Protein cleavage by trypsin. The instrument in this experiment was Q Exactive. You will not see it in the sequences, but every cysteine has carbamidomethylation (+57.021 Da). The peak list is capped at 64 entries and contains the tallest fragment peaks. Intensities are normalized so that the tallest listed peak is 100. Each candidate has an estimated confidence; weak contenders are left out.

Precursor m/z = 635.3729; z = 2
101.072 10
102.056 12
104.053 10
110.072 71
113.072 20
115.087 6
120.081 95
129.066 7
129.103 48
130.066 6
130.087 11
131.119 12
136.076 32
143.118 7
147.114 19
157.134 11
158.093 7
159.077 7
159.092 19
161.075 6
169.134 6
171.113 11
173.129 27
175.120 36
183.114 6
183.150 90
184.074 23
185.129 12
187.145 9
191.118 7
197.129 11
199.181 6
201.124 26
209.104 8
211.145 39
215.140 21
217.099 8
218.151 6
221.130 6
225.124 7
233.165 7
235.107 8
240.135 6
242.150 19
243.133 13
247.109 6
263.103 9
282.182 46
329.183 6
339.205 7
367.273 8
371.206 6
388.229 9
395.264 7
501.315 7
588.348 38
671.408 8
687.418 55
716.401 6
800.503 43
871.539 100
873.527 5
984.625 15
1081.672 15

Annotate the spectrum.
{"y1": 175.120, "y4": 388.229, "y5": 501.315, "y6": 588.348, "y7": 687.418, "y8": 800.503, "y9": 871.539, "y10": 984.625, "y11": 1081.672, "y1-17": 158.093, "y4-17": 371.206, "a2": 161.075, "int. PIA": 282.182, "int. PIAI": 395.264, "imm(M)": 104.053}

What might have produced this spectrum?
GMPIAIVSIGGVR
Confidence: near certain
Lower-ranked matches: none close

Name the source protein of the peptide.
SIR2 family histone deacetylase (nst-5, Q7RXM3), residues 341 to 353.

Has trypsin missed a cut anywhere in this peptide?
Count: 0.